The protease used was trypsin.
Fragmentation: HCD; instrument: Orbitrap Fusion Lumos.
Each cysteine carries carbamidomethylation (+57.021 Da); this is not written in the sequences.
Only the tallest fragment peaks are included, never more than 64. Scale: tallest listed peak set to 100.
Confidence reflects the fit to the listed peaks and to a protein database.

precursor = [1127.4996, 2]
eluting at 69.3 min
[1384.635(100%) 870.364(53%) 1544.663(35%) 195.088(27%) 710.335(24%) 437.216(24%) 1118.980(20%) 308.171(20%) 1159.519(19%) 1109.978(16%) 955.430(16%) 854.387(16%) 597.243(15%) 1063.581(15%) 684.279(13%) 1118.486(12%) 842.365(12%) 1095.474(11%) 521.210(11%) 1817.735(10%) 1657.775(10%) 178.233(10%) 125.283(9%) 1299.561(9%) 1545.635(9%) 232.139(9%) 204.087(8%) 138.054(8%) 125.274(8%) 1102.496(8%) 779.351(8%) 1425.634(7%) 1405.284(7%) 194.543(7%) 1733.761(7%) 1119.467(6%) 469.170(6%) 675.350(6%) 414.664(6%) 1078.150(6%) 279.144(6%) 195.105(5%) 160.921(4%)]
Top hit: GHLECLCPQGFTGLYCEGR (confident)
PTMs: only the fixed ones
Calculated monoisotopic mass: 2252.9765 Da
Error: +3.6 ppm
Backbone bonds with an ion: 13 of 18
Peak identities: 195.088 b2, 232.139 y2, 308.171 b3, 437.216 b4, 521.210 y4, 597.243 b5, 684.279 y5, 710.335 b6, 779.351 y6-H2O, 842.365 a7, 854.387 y7, 870.364 b7, 955.430 y8, 1095.474 b9, 1102.496 y9, 1118.486 precursor-H2O^2, 1118.980 precursor-NH3^2, 1159.519 y10, 1299.561 b11, 1384.635 y12, 1544.663 y13, 1657.775 y14, 1733.761 b15